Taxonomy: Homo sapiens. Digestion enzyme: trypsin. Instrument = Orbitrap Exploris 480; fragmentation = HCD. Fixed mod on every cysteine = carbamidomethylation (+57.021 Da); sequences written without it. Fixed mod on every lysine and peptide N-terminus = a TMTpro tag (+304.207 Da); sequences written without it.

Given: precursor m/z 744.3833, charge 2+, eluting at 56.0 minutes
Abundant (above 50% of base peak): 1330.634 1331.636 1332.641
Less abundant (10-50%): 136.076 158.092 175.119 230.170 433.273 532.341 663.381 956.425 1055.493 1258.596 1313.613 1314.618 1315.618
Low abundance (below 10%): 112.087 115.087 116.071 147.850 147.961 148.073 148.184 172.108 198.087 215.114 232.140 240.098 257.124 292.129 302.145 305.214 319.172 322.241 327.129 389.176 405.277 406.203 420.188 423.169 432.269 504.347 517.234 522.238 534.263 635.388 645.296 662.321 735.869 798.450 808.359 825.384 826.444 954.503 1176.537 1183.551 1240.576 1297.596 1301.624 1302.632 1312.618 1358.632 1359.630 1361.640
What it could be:
* QVMYQQSSGR 0.99
Formula: C56[13C]7H103N17[15N]2O20S | Theoretical neutral mass: 1486.7523 Da | Precursor error: -0.2 ppm | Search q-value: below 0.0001 | Neutral mass: 1486.752 Da
Assigned peaks: 433.273 = b1; 663.381 = b3; 532.341 = b2; 1055.493 = y9; 175.119 = y1; 956.425 = y8; 136.076 = immonium Y; 158.092 = y1-NH3; 826.444 = b4; 825.384 = y7; 405.277 = a1; 406.203 = y4; 112.087 = immonium R-NH3; 305.214 = cleaved tag; 954.503 = b5; 319.172 = y3; 534.263 = y5; 215.114 = y2-NH3; 662.321 = y6; 232.140 = y2; 504.347 = a2; 517.234 = y5-NH3; 420.188 = int. YQQ; 302.145 = y3-NH3; 423.169 = int. MYQ; 808.359 = y7-NH3; 798.450 = a4; 645.296 = y6-NH3; 389.176 = y4-NH3; 735.869 = precursor-NH3^2; 635.388 = a3; 522.238 = int. VMYQ